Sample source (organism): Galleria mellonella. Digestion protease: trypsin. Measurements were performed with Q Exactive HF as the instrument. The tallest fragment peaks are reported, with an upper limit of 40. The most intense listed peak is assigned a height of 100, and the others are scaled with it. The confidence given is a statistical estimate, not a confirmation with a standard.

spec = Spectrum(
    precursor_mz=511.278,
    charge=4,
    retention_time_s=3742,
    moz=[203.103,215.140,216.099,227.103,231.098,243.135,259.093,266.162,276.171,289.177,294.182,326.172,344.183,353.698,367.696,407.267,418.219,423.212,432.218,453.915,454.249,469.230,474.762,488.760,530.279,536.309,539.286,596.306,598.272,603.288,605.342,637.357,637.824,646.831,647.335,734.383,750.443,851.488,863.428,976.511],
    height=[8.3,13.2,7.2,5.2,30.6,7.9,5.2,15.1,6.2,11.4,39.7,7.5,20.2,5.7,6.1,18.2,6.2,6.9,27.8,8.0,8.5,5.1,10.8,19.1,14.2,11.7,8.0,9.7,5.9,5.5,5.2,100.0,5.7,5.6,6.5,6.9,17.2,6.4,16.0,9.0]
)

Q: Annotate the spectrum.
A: [(203.103, "TE-28 internal"), (215.140, "LT internal"), (216.099, "TN internal"), (227.103, "PE internal"), (231.098, "TE internal"), (243.135, "EL internal"), (259.093, "EE internal"), (266.162, "b2"), (276.171, "y2-18"), (294.182, "y2"), (326.172, "b8^3+"), (344.183, "ELT internal"), (367.696, "b6^2+"), (407.267, "y3"), (423.212, "b7-18^2+"), (432.218, "b7^2+"), (469.230, "PELE internal"), (488.760, "b8^2+"), (530.279, "b9-18^2+"), (536.309, "y4"), (539.286, "b9^2+"), (596.306, "b10^2+"), (598.272, "PELEE internal"), (605.342, "b5"), (637.357, "y5"), (637.824, "b11-18^2+"), (646.831, "b11^2+"), (647.335, "b11^2+ isotope"), (734.383, "b6"), (750.443, "y6"), (851.488, "y7"), (863.428, "b7"), (976.511, "b8")]

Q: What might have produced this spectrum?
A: HKPELEELTNTITEIFK
Est. probability: 99%
Other possibilities: -

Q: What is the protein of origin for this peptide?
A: Apolipophorin (Q68YP1), residues 746 to 762 (shared; other genes: 1).

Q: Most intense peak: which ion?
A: m/z 637.357 represents y5, namely the last 5 residues (TEIFK), charge 1+.

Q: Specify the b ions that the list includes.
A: b2, b5, b6, b7, b8, b9, b10 and b11.

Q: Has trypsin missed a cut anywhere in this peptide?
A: No, none.